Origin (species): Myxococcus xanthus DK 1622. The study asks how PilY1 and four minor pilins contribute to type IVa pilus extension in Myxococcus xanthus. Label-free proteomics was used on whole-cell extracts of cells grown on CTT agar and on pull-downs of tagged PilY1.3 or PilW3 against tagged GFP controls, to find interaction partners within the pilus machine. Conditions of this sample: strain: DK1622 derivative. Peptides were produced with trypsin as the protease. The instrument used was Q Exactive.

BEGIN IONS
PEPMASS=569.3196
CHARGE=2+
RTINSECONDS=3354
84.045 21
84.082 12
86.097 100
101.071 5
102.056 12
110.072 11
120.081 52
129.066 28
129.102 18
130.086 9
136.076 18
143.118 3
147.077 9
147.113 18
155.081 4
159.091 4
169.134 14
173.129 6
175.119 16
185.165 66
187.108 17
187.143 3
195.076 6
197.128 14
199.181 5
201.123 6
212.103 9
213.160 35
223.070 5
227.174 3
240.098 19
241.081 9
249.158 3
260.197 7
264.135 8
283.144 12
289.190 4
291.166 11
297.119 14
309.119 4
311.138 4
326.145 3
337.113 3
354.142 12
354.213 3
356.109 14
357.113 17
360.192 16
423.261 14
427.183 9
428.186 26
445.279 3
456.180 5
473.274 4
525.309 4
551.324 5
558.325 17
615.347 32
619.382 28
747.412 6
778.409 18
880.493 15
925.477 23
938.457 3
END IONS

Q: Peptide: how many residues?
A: Length: 11 residues.

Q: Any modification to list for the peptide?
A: No modification to report.

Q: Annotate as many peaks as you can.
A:
86.097 → imm. L/I
185.165 → a2
120.081 → imm. F
213.160 → b2
615.347 → y7
925.477 → y9
147.113 → y1
136.076 → imm. Y
129.102 → y1-H2O
778.409 → y8
187.108 → y2-NH3
558.325 → y6
283.144 → int. FY-CO
84.082 → imm. K-NH3
291.166 → y3
212.103 → int. GPG
130.086 → y1-NH3
201.123 → int. LS
173.129 → int. LS-CO
311.138 → int. FY
155.081 → int. GP

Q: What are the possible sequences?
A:
* IVFYGPGLSGK, 99%

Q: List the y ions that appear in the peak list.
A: y1, y3, y6, y7, y8 and y9.

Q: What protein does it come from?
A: GTP-binding protein (MXAN_2694, Q1D8W2), residues 15 to 25.

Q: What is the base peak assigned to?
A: mz=86.097; ion=imm. L/I; description=the immonium ion of leucine or isoleucine

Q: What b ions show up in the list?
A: b2.